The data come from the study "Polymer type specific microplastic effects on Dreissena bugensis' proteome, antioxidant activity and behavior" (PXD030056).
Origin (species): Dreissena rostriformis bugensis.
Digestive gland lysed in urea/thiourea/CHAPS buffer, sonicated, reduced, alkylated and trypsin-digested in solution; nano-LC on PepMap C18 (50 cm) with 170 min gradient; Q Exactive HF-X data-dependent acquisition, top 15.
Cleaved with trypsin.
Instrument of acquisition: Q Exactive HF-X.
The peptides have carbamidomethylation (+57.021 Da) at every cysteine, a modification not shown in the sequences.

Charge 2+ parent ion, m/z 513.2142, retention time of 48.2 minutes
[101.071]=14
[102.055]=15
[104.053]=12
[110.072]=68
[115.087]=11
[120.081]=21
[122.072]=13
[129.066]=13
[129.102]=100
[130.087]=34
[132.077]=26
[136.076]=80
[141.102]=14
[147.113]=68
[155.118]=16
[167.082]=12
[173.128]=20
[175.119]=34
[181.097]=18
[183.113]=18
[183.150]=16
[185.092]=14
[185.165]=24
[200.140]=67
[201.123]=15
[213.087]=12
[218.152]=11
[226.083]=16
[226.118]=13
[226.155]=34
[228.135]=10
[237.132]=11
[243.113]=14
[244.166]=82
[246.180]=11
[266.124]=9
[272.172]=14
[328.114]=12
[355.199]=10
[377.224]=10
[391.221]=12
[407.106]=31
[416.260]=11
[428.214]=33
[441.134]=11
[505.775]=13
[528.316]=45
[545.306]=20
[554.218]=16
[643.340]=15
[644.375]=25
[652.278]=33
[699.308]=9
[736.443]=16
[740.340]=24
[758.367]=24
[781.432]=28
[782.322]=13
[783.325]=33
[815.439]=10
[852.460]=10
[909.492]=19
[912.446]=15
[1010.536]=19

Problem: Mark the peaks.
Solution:
ion	m/z
imm(Q)	101.071
imm(M)	104.053
y1-18	129.102
y1-17	130.087
y1	147.113
b2-17	226.083
b2	243.113
y2	246.180
y3	377.224
y5	652.278
y6	783.325

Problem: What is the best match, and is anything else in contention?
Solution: NQMCDMVK [99%]
Probable second peptide in the scan: NINSTTGAHVELQR [z=3] - y1 175.119, b2 228.135, y3 416.260, y4 545.306, y5 644.375, y6 781.432, y8 909.492, y9 1010.536